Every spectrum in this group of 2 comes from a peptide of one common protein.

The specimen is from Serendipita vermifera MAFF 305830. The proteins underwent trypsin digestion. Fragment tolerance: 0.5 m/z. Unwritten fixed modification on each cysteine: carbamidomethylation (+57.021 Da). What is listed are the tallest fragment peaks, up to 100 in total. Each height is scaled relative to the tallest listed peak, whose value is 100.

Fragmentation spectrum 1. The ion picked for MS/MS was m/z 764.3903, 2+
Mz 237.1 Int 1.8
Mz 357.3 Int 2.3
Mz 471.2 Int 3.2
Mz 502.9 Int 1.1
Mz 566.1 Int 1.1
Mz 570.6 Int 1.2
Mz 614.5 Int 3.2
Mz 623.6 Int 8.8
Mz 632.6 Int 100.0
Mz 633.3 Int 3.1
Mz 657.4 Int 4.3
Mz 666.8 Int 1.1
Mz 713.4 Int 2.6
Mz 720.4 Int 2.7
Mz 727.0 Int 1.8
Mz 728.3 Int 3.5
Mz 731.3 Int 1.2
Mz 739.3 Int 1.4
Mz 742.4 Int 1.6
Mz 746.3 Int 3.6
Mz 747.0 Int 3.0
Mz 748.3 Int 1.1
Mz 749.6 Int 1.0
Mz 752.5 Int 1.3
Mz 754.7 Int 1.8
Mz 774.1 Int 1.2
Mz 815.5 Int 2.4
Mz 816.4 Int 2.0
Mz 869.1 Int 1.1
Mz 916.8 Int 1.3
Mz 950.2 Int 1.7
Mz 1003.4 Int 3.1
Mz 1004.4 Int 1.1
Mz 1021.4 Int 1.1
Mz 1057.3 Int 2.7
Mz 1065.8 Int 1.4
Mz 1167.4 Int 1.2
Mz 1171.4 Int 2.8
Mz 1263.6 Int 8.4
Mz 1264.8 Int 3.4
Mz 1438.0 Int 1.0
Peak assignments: y3 +PLK 357.3, y4 +N 471.2, y6 +SV 657.4, y7 +A 728.3, y8 +S 815.5, y10 +ST 1003.4, y12 +PY 1263.6, y12²⁺ 632.6, b6 713.4, b10 1057.3, b11 +N 1171.4, y12-H2O²⁺ 623.6, y10+i 1004.4, y12+i 1264.8
Top candidate: TYPYSTSASVNPLK (confident, 99%)

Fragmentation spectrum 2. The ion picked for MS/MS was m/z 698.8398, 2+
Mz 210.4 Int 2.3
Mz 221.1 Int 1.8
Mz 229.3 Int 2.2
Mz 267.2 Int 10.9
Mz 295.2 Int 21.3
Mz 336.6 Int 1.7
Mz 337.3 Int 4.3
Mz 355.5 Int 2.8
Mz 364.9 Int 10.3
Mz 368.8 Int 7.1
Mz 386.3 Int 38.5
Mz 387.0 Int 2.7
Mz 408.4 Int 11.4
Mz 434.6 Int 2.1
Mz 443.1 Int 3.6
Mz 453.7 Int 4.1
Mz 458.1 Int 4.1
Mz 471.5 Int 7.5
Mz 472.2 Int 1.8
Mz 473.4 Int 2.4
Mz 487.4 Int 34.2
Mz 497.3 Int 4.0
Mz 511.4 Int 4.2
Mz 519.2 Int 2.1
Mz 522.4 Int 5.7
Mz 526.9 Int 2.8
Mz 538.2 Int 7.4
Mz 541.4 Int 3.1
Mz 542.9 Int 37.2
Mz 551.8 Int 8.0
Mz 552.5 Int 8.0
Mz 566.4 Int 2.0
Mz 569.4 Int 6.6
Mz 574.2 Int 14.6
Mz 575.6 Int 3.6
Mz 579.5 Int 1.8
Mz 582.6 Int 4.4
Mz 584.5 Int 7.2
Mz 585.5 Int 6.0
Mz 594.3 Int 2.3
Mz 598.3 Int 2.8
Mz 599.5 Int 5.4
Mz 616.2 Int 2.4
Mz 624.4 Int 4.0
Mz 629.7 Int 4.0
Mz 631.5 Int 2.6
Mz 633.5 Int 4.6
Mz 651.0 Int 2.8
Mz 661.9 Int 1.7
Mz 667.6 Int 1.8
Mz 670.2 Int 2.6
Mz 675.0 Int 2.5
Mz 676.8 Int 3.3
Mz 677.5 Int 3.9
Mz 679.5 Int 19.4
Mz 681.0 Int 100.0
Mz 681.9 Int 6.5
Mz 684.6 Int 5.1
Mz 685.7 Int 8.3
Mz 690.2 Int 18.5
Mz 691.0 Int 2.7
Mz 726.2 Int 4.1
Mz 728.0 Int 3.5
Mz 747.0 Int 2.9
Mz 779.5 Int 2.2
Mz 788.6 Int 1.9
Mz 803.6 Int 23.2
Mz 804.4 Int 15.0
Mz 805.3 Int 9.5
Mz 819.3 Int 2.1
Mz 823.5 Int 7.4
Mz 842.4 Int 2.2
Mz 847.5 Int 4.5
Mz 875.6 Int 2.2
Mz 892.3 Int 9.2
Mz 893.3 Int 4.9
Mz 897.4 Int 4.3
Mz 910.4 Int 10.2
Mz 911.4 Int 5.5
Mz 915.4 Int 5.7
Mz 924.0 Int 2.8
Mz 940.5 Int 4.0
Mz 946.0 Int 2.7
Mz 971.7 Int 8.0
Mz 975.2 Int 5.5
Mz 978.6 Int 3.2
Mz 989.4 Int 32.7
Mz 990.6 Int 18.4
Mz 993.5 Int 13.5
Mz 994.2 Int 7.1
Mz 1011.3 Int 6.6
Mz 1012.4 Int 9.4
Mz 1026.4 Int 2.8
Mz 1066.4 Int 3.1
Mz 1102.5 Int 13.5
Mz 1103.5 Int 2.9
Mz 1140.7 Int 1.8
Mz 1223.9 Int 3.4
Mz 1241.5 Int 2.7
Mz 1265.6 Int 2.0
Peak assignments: y3 +PNR 386.3, y4 +T 487.4, y5 +S 574.2, y7 +TQ 803.6, y8 +W 989.4, y9 +I 1102.5, y9²⁺ 551.8, y10 +Y 1265.6, b2 +MY 295.2, b3 +I 408.4, b4 +W 594.3, b6 +TQ 823.5, b7 +S 910.4, y8-H2O 971.7, y9-H2O²⁺ 542.9, b5-H2O 677.5, b7-H2O 892.3, b8-H2O 993.5, a2 267.2, a4 566.4, precursor-H2O²⁺ 690.2, y7+i 804.4, b7-H2O+i 893.3, b7+i 911.4, y8+i 990.6, y9+i 1103.5
Top candidate: MYIWTQSTPNR (confident, 99%)

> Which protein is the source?
Extracellular metalloproteinase (M408DRAFT_93800, A0A0C3BBV4).

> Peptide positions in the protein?
MYIWTQSTPNR (384-394), TYPYSTSASVNPLK (487-500).

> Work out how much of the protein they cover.
Covered: 25 of 683 residues = 4%.